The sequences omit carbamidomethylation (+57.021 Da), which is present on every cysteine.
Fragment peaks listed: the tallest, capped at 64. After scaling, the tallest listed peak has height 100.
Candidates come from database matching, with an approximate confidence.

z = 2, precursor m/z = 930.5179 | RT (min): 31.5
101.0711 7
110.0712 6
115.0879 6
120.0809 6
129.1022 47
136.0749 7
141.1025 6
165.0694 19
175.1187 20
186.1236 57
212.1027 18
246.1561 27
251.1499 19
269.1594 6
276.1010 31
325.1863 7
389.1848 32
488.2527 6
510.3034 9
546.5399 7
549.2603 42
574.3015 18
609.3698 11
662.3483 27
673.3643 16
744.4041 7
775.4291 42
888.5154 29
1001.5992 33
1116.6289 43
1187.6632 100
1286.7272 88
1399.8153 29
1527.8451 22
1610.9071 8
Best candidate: GKM[+15.9949]QLVADLLLLSSEAR 0.99
Modifications: oxidation on M3 | Monoisotopic mass: 1859.0186 Da | Precursor error: +1.4 ppm | Intensity explained: 80% | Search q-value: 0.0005 | Source protein: Talin rod domain-containing protein 1 (TLNRD1, Q9H1K6) | Measured neutral mass: 1859.021 Da | Residues whose order the peaks leave open: G1-K2, M3-Q4, S13-E15
Fragment ions: imm Q at 101.0711, y1 at 175.1187, b2 at 186.1236, y2 at 246.1561, b3-CH4SO at 269.1594, internal-M[+15.9949]Q at 276.1010, internal-M[+15.9949]QL at 389.1848, internal-M[+15.9949]QLV at 488.2527, b5-CH4SO at 510.3034, y5 at 549.2603, b5 at 574.3015, b6-CH4SO at 609.3698, y6 at 662.3483, b6 at 673.3643, b7 at 744.4041, y7 at 775.4291, y8 at 888.5154, y9 at 1001.5992, y10 at 1116.6289, y11 at 1187.6632, y12 at 1286.7272, y13 at 1399.8153, y15-CH4SO at 1610.9071

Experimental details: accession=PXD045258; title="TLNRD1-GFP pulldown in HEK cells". Taxonomy: Homo sapiens. The sample: strain: HEK293T; material: cell lysate; genotype: transient expression of GFP-TLNRD1; treatment: GFP-TLNRD1 bait; medium: DMEM with 10% fetal bovine serum; extract: GFP-Trap pulldown. The proteins were cleaved with trypsin. Peptides were fragmented with HCD and the spectra were recorded on Orbitrap Fusion Lumos.